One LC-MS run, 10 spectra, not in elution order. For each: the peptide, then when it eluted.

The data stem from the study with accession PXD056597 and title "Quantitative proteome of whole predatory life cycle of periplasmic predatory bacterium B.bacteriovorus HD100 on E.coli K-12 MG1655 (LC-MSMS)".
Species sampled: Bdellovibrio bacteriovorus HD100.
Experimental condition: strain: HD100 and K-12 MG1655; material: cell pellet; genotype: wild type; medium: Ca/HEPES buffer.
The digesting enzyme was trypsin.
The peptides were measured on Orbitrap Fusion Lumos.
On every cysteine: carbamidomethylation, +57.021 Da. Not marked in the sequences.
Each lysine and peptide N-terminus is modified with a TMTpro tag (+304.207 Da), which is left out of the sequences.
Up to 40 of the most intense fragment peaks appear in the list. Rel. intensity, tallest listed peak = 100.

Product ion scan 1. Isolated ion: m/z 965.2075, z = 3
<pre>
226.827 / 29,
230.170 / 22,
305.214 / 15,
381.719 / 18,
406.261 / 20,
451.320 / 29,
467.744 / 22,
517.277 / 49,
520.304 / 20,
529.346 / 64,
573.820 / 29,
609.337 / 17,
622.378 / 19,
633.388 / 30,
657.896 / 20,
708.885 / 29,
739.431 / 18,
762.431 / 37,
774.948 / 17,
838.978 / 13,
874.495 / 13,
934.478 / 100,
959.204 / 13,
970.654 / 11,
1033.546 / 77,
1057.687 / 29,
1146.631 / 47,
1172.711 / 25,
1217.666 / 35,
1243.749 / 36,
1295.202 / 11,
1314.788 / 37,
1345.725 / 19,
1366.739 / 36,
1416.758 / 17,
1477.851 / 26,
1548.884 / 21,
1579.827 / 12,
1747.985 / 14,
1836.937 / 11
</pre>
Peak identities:
| m/z | ion |
|---|---|
| 451.320 | y1 |
| 970.654 | y3 |
| 1057.687 | y4 |
| 529.346 | y4 2+ |
| 1172.711 | y5 |
| 1243.749 | y6 |
| 622.378 | y6 2+ |
| 1314.788 | y7 |
| 657.896 | y7 2+ |
| 1477.851 | y8 |
| 739.431 | y8 2+ |
| 1548.884 | y9 |
| 774.948 | y9 2+ |
| 838.978 | y10 2+ |
| 1747.985 | y11 |
| 874.495 | y11 2+ |
| 406.261 | b1 |
| 520.304 | b2 |
| 633.388 | b3 |
| 762.431 | b4 |
| 934.478 | b6 |
| 1033.546 | b7 |
| 1146.631 | b8 |
| 1217.666 | b9 |
| 1345.725 | b10 |
| 1416.758 | b11 |
| 1579.827 | b12 |
| 1836.937 | b15 |
| 959.204 | precursor-H2O 3+ |
| 305.214 | whole tag |
Shortlist: {"TNLEGDVLAQAYAADSSKK": 0.99}
Elution time: 73.8 minutes

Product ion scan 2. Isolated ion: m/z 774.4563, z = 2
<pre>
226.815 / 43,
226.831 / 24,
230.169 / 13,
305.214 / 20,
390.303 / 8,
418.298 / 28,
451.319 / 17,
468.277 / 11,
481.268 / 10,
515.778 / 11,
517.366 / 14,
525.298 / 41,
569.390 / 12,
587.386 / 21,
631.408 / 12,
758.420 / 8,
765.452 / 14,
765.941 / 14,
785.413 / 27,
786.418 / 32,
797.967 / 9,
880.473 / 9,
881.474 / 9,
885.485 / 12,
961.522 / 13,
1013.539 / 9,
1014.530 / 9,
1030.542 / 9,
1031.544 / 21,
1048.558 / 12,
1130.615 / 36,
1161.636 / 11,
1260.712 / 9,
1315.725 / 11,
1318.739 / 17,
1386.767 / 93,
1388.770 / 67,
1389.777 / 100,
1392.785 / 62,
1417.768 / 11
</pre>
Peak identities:
| m/z | ion |
|---|---|
| 587.386 | y5 |
| 1031.544 | y9 |
| 1130.615 | y10 |
| 418.298 | b1 |
| 517.366 | b2 |
| 631.408 | b3 |
| 961.522 | b6 |
| 1048.558 | b7 |
| 1161.636 | b8 |
| 1260.712 | b9 |
| 1013.539 | y9-H2O |
| 1030.542 | b7-H2O |
| 390.303 | a1 |
| 765.452 | precursor-H2O 2+ |
| 765.941 | precursor-NH3 2+ |
| 305.214 | whole tag |
Shortlist: {"LVNSNESIVLR": 0.99}
Elution time: 65.4 minutes

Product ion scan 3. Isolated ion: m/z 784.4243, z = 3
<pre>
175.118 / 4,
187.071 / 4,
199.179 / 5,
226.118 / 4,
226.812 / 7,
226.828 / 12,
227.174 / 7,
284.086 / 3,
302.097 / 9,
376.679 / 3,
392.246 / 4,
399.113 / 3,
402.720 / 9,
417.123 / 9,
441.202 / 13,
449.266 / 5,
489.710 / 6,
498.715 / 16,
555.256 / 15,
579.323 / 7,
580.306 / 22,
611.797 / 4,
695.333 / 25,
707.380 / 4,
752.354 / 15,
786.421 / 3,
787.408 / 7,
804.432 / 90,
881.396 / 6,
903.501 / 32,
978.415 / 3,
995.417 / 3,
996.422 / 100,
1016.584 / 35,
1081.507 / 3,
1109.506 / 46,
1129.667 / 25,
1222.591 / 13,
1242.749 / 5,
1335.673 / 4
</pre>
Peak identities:
| m/z | ion |
|---|---|
| 175.118 | y1 |
| 579.323 | y5 |
| 707.380 | y6 |
| 804.432 | y7 |
| 402.720 | y7 2+ |
| 903.501 | y8 |
| 1016.584 | y9 |
| 1129.667 | y10 |
| 1242.749 | y11 |
| 392.246 | b1 |
| 449.266 | b2 |
| 580.306 | b3 |
| 695.333 | b4 |
| 752.354 | b5 |
| 881.396 | b6 |
| 996.422 | b7 |
| 1109.506 | b8 |
| 1222.591 | b9 |
| 1335.673 | b10 |
| 786.421 | y7-H2O |
| 787.408 | y7-NH3 |
| 978.415 | b7-H2O |
| 1081.507 | a8 |
| 187.071 | int GE |
| 199.179 | int LI-CO |
| 226.118 | int PQ |
| 227.174 | int LI |
| 284.086 | int DGE-H2O |
| 302.097 | int DGE |
| 417.123 | int DGED |
Shortlist: {"SGMDGEDLILIVPQGTVFR": 0.99}
Elution time: 88.7 minutes

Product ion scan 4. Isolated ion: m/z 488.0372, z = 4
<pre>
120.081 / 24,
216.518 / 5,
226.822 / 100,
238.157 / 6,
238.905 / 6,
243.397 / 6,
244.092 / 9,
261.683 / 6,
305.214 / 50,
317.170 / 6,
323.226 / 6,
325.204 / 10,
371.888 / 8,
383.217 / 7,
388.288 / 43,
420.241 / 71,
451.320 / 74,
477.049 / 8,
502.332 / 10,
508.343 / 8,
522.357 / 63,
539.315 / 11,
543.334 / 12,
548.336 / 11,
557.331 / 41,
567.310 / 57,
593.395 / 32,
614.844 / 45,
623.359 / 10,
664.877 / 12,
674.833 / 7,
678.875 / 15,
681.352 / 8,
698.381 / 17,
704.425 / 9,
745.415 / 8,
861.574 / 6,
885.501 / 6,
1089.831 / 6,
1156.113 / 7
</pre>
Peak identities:
| m/z | ion |
|---|---|
| 451.320 | y1 |
| 522.357 | y2 |
| 261.683 | y2 2+ |
| 593.395 | y3 |
| 420.241 | b1 |
| 567.310 | b2 |
| 681.352 | b3 |
| 557.331 | b4 2+ |
| 614.844 | b5 2+ |
| 678.875 | b6 2+ |
| 704.425 | y4-NH3 |
| 539.315 | a2 |
| 244.092 | int DQ |
| 548.336 | int KD |
| 120.081 | imm(F) |
| 305.214 | whole tag |
Shortlist: {"DFNKDQAAK": 0.99}
Elution time: 46.6 minutes

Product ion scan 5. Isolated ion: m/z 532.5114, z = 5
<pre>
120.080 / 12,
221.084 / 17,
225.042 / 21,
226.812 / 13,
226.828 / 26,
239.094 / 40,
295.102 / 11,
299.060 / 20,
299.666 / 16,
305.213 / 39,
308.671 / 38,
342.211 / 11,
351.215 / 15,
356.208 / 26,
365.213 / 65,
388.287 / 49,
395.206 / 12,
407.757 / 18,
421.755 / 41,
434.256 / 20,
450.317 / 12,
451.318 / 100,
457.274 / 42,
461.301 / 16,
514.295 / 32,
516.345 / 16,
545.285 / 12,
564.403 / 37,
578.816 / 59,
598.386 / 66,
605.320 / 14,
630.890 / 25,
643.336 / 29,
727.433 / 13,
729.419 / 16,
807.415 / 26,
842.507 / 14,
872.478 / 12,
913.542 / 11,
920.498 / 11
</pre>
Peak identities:
| m/z | ion |
|---|---|
| 451.318 | y1 |
| 598.386 | y2 |
| 727.433 | y3 |
| 630.890 | y5 2+ |
| 308.671 | b3 2+ |
| 729.419 | b4 |
| 365.213 | b4 2+ |
| 842.507 | b5 |
| 421.755 | b5 2+ |
| 913.542 | b6 |
| 457.274 | b6 2+ |
| 514.295 | b7 2+ |
| 578.816 | b8 2+ |
| 643.336 | b9 2+ |
| 299.666 | b3-H2O 2+ |
| 356.208 | b4-H2O 2+ |
| 120.080 | imm(F) |
| 305.213 | whole tag |
Shortlist: {"SHSLIANEELKTEFK": 0.99}
Elution time: 64.5 minutes

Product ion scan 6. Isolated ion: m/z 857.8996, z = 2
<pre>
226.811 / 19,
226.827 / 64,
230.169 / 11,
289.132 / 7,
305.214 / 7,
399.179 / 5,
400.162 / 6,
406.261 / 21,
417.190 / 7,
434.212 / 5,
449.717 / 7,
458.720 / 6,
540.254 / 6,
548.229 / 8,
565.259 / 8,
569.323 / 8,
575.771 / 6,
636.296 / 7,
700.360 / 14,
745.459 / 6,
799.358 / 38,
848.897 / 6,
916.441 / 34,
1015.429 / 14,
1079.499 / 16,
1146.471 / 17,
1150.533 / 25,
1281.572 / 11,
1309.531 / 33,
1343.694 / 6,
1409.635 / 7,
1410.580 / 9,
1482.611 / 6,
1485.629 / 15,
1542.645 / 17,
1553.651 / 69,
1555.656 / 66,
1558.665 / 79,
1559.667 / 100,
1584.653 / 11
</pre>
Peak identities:
| m/z | ion |
|---|---|
| 434.212 | y3 |
| 565.259 | y4 |
| 636.296 | y5 |
| 799.358 | y6 |
| 1015.429 | y8 |
| 1146.471 | y9 |
| 1309.531 | y10 |
| 406.261 | b1 |
| 569.323 | b2 |
| 700.360 | b3 |
| 916.441 | b5 |
| 1079.499 | b6 |
| 1150.533 | b7 |
| 1281.572 | b8 |
| 1409.635 | b9 |
| 289.132 | y2-NH3 |
| 417.190 | y3-NH3 |
| 548.229 | y4-NH3 |
| 848.897 | precursor-H2O 2+ |
| 305.214 | whole tag |
Shortlist: {"TYMSEYAMQMR": 0.99}
Elution time: 64.8 minutes

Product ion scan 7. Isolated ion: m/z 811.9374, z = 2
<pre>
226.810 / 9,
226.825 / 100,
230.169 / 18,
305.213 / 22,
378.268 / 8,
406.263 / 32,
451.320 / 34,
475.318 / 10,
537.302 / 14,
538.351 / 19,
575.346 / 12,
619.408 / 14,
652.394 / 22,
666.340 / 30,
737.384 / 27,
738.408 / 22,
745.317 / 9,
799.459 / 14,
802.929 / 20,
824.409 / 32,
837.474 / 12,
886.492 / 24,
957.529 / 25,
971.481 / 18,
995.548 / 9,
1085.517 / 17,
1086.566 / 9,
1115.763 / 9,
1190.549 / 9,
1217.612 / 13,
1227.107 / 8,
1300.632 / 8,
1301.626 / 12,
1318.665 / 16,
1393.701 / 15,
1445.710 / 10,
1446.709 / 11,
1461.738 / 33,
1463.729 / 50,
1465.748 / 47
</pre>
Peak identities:
| m/z | ion |
|---|---|
| 451.320 | y1 |
| 538.351 | y2 |
| 652.394 | y3 |
| 799.459 | y4 |
| 886.492 | y5 |
| 957.529 | y6 |
| 1086.566 | y7 |
| 1217.612 | y8 |
| 406.263 | b1 |
| 537.302 | b2 |
| 666.340 | b3 |
| 737.384 | b4 |
| 824.409 | b5 |
| 971.481 | b6 |
| 1085.517 | b7 |
| 378.268 | a1 |
| 802.929 | precursor-H2O 2+ |
| 305.213 | whole tag |
Shortlist: {"TMEASFNSK": 0.99}
Elution time: 54.4 minutes

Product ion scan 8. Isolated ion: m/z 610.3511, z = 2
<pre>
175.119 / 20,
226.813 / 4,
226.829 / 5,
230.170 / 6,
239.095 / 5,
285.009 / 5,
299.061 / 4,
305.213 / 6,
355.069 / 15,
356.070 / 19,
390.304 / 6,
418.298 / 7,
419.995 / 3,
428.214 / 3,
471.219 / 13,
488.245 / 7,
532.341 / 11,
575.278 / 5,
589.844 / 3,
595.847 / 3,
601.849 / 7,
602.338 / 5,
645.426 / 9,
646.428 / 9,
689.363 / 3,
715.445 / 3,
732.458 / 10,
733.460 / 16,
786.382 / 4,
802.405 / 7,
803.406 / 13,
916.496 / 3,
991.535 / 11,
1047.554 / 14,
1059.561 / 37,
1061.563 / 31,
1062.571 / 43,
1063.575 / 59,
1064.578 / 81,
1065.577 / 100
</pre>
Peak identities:
| m/z | ion |
|---|---|
| 175.119 | y1 |
| 488.245 | y4 |
| 575.278 | y5 |
| 802.405 | y7 |
| 418.298 | b1 |
| 532.341 | b2 |
| 645.426 | b3 |
| 732.458 | b4 |
| 471.219 | y4-NH3 |
| 390.304 | a1 |
| 305.213 | whole tag |
Shortlist: {"LNLSPSER": 0.99}
Elution time: 51.6 minutes

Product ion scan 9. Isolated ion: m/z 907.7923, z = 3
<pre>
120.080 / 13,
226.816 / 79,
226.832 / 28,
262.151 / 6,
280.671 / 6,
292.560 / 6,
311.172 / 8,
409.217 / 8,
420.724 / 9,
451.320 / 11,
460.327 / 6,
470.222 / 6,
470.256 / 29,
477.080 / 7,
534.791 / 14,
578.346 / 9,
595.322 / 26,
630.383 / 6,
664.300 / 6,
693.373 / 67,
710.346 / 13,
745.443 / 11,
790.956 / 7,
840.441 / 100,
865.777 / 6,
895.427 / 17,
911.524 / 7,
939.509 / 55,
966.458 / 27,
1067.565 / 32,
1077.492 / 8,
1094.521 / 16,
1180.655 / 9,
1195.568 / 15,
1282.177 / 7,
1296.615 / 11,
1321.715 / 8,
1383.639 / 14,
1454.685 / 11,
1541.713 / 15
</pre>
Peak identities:
| m/z | ion |
|---|---|
| 262.151 | y2 |
| 409.217 | y3 |
| 595.322 | y5 |
| 710.346 | y6 |
| 895.427 | y8 |
| 966.458 | y9 |
| 1094.521 | y10 |
| 1195.568 | y11 |
| 1296.615 | y12 |
| 1383.639 | y13 |
| 1454.685 | y14 |
| 1541.713 | y15 |
| 578.346 | b3 |
| 693.373 | b4 |
| 840.441 | b5 |
| 939.509 | b6 |
| 1067.565 | b7 |
| 1180.655 | b8 |
| 1077.492 | y10-NH3 |
| 120.080 | imm(F) |
Shortlist: {"TATDFVQISASTTQANADSVFSR": 0.99}
Elution time: 77.8 minutes

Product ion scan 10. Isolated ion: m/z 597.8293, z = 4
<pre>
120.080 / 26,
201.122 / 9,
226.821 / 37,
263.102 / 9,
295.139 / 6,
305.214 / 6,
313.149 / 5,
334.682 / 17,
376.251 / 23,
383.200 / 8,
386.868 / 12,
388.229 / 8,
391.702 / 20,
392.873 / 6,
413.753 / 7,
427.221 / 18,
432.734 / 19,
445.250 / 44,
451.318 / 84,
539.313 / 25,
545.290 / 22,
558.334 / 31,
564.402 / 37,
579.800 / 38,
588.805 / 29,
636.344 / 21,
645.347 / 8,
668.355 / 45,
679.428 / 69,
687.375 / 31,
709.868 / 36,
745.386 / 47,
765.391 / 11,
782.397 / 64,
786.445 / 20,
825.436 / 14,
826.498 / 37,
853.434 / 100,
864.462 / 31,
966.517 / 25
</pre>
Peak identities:
| m/z | ion |
|---|---|
| 388.229 | y4 |
| 445.250 | y5 |
| 558.334 | y6 |
| 687.375 | y7 |
| 786.445 | y8 |
| 765.391 | b4 |
| 383.200 | b4 2+ |
| 864.462 | b5 |
| 432.734 | b5 2+ |
| 545.290 | b7 2+ |
| 588.805 | b8 2+ |
| 392.873 | b8 3+ |
| 645.347 | b9 2+ |
| 709.868 | b10 2+ |
| 745.386 | b11 2+ |
| 579.800 | b8-H2O 2+ |
| 295.139 | int PQS-H2O |
| 313.149 | int PQS |
| 305.214 | whole tag |
Shortlist: {"HHGEVPQSLEALVELGGVGR": 0.99}
Elution time: 78.3 minutes